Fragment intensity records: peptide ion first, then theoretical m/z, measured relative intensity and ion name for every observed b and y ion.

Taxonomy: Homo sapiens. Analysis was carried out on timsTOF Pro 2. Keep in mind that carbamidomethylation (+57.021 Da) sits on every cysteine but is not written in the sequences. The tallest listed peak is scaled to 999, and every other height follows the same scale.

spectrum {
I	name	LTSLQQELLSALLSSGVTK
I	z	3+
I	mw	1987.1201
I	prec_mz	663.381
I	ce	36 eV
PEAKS
248.160   182 y2
402.745   123 y8²⁺
404.250   120 y4
415.255   51 b4
481.779   113 y10²⁺
491.282   167 y5
543.314   109 b5
578.314   474 y6
671.372   258 b6
691.398   999 y7
723.414   110 y14²⁺
787.443   109 y15²⁺
800.415   307 b7
804.483   175 y8
843.985   79 y16²⁺
875.520   147 y9
913.499   95 b8
962.552   223 y10
1026.583   43 b9
1075.636   100 y11
1113.615   106 b10
1184.652   85 b11
1188.720   111 y12
1297.736   78 b12
1317.762   45 y13
}

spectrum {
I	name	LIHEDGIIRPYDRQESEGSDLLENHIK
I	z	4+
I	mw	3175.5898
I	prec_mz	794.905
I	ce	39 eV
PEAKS
260.197   579 y2
364.234   999 b3
397.256   462 y3
493.277   493 b4
511.299   592 y4
608.304   487 b5
640.341   567 y5
665.325   475 b6
671.336   555 y12²⁺
711.872   456 b12²⁺
753.425   240 y6
778.409   321 b7
866.509   524 y7
1016.982   561 y17²⁺
1065.509   487 y18²⁺
1068.568   253 y9
1098.538   432 b19²⁺
1125.590   271 y10
1156.051   623 b20²⁺
1341.664   296 y12
}

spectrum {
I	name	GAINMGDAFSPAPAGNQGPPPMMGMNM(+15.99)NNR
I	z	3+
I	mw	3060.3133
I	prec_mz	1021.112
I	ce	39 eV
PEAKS
487.233   424 b5
544.255   928 b6
550.240   557 y4
654.769   999 y11²⁺
659.282   530 b7
664.283   919 y5
703.296   804 y12²⁺
730.319   760 b8
731.807   619 y13²⁺
795.836   592 y14²⁺
852.345   583 y7
852.857   778 y15²⁺
877.387   504 b9
881.368   937 y16²⁺
964.419   283 b10
965.413   557 y18²⁺
983.386   433 y8
1000.932   928 y19²⁺
1049.458   796 y20²⁺
1061.472   318 b11
1092.974   796 y21²⁺
1114.426   583 y9
1132.509   645 b12
1211.479   601 y10
1300.599   681 b14
1353.571   769 y26²⁺
1405.584   424 y12
1471.663   742 b16
1599.722   310 b17
1656.744   424 b18
}

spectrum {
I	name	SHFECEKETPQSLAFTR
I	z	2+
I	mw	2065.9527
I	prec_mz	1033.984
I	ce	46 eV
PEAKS
225.098   999 b2
501.209   659 b4
661.240   545 b5
1020.547   64 y9
1047.420   723 b8
}

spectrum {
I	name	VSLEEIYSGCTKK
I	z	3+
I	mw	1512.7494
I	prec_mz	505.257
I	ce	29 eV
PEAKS
376.255   619 y3
478.747   644 y8²⁺
536.286   495 y4
543.268   776 y9²⁺
558.277   190 b5
593.308   719 y5
607.790   561 y10²⁺
664.332   933 y11²⁺
671.361   991 b6
680.340   776 y6
707.848   999 y12²⁺
843.403   694 y7
956.487   768 y8
1085.530   512 y9
1214.572   421 y10
}

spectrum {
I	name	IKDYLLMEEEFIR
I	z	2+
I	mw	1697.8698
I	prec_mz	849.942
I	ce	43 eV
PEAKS
288.203   484 y2
357.213   489 b3
435.271   415 y3
520.277   678 b4
564.314   368 y4
633.361   652 b5
693.357   526 y5
746.445   783 b6
822.399   489 y6
877.485   473 b7
953.440   999 y7
1006.528   131 b8
1066.524   720 y8
1135.570   273 b9
1179.608   331 y9
1342.671   174 y10
1411.681   300 b11
1457.698   331 y11
}

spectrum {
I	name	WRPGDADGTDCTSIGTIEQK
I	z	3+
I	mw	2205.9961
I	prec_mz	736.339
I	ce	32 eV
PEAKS
343.188   279 b2
394.729   384 y7²⁺
404.214   347 y3
478.715   463 b9²⁺
488.769   452 y9²⁺
517.298   294 y4
536.228   442 b10²⁺
568.784   568 y10²⁺
612.289   431 b5
616.243   405 b11²⁺
618.346   379 y5
666.767   615 b12²⁺
675.367   999 y6
676.822   531 y12²⁺
710.283   279 b13²⁺
766.825   583 b14²⁺
788.451   242 y7
795.336   452 b15²⁺
798.353   426 b7
845.860   352 b16²⁺
855.374   289 b8
875.483   531 y8
932.915   337 y18²⁺
956.422   300 b9
966.923   184 b18²⁺
976.531   410 y9
1071.449   147 b10
1136.562   463 y10
1332.527   226 b12
}

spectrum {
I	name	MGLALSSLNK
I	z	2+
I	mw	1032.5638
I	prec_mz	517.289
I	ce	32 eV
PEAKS
261.156   336 y2
302.153   492 b3
373.190   238 b4
374.240   281 y3
461.272   375 y4
548.304   777 y5
661.388   999 y6
732.425   913 y7
773.423   406 b8
845.509   191 y8
902.531   316 y9
}

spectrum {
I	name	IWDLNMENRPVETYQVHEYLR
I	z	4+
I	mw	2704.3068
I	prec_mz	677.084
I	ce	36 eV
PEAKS
288.203   256 y2
300.171   578 b2
359.188   362 y5²⁺
408.722   424 y6²⁺
415.198   516 b3
451.266   198 y3
472.751   311 y7²⁺
554.283   406 y8²⁺
580.309   512 y4
586.779   406 b9²⁺
604.807   556 y9²⁺
669.328   370 y10²⁺
717.368   999 y5
718.862   402 y11²⁺
767.388   227 y12²⁺
773.365   190 b6
816.436   944 y6
845.439   585 y13²⁺
902.460   373 y14²⁺
944.495   366 y7
966.982   575 y15²⁺
1032.502   476 y16²⁺
1089.523   571 y17²⁺
1107.558   212 y8
1146.066   575 y18²⁺
1203.579   234 y19²⁺
1209.563   183 b19²⁺
1337.648   146 y10
1533.770   106 y12
}

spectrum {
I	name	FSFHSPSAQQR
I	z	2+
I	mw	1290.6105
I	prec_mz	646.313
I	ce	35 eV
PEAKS
431.236   584 y3
519.235   831 b4
606.267   999 b5
686.358   819 y6
773.390   853 y7
861.389   101 b8
910.449   965 y8
}

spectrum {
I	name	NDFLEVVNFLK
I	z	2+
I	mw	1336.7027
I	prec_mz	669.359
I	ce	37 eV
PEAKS
230.077   568 b2
377.146   666 b3
490.230   392 b4
521.308   446 y4
619.272   196 b5
620.377   852 y5
718.341   294 b6
719.445   524 y6
817.409   328 b7
848.488   999 y7
961.572   975 y8
1108.640   211 y9
}

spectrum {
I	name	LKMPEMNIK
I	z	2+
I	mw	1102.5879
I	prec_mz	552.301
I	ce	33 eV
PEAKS
373.227   602 b3
374.240   227 y3
505.280   417 y4
634.323   458 y5
730.363   283 b6
731.376   999 y6
844.406   293 b7
862.416   891 y7
957.490   427 b8
990.511   258 y8
}

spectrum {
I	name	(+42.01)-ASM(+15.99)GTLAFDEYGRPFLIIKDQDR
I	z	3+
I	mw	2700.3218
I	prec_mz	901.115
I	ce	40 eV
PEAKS
405.144   389 b4
418.204   145 y3
506.192   362 b5
619.276   299 b6
622.854   212 y10²⁺
661.326   322 y5
690.313   268 b7
700.904   330 y11²⁺
729.322   315 b13²⁺
729.415   421 y12²⁺
774.410   236 y6
810.946   472 y13²⁺
837.381   205 b8
851.383   444 b15²⁺
875.468   181 y14²⁺
932.981   283 y15²⁺
1006.515   999 y16²⁺
1042.034   326 y17²⁺
1081.451   87 b10
1098.576   271 y18²⁺
1147.647   268 y9
1149.100   244 y19²⁺
1177.611   574 y20²⁺
1206.599   460 b21²⁺
1244.700   110 y10
1251.128   322 y21²⁺
1400.801   35 y11
}

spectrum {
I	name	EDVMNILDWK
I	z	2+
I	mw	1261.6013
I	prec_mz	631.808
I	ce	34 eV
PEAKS
245.077   317 b2
333.192   164 y2
344.145   310 b3
448.219   226 y3
475.186   407 b4
561.303   686 y4
589.229   265 b5
674.387   258 y5
702.313   171 b6
788.430   999 y6
919.471   463 y7
1018.539   205 y8
}